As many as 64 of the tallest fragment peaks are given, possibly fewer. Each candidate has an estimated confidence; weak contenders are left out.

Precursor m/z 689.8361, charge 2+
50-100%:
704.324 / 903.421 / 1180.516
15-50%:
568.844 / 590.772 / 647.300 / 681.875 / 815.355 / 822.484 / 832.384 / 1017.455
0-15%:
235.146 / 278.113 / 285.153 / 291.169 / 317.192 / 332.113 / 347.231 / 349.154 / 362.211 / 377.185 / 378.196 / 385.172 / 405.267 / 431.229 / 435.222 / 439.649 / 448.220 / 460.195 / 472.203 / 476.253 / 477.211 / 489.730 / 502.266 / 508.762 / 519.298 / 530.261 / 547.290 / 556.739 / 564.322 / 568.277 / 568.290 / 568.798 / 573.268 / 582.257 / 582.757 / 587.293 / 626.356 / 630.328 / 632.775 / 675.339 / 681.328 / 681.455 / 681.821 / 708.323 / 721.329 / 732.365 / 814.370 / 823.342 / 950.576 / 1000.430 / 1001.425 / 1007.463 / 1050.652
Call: VVYNAQGPN(deam)GSSGK (95%)
Formula: C58H91N17O22 | Monoisotopic mass: 1377.6525 Da | Precursor mass error: +3.8 ppm | Share of listed intensity explained: 66% | Backbone bonds with an ion: 9 of 13 | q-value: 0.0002 | From protein: Ras-related protein Rab-27B (RAB27B, O00194) | Neutral mass: 1377.658 Da | Residues the ladder does not order: P8-N9, S12-K14
Matched peaks: 278.113 -> internal YN | 291.169 -> y3 | 349.154 -> internal YNA | 362.211 -> b3 | 377.185 -> internal VYN | 378.196 -> y4 | 435.222 -> y5 | 448.220 -> internal VYNA | 476.253 -> b4 | 477.211 -> internal YNAQ | 519.298 -> a5 | 530.261 -> b5-NH3 | 547.290 -> b5 | 582.257 -> y12-NH3²⁺ | 582.757 -> y12-NH3²⁺ 13C | 590.772 -> y12²⁺ | 647.300 -> y7 | 675.339 -> b6 | 681.328 -> precursor-NH3²⁺ | 704.324 -> y8 | 732.365 -> b7 | 814.370 -> y9-H2O | 815.355 -> y9-NH3 | 832.384 -> y9 | 903.421 -> y10 | 1000.430 -> y11-NH3 | 1001.425 -> y11-NH3 13C | 1017.455 -> y11 | 1180.516 -> y12

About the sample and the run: The sample was obtained from Homo sapiens. Sample details: material: cerebral cortex; clinical group: chronic traumatic encephalopathy; extract: sarkosyl-insoluble fraction. Peptides were produced with trypsin as the protease. Instrument used: timsTOF Pro.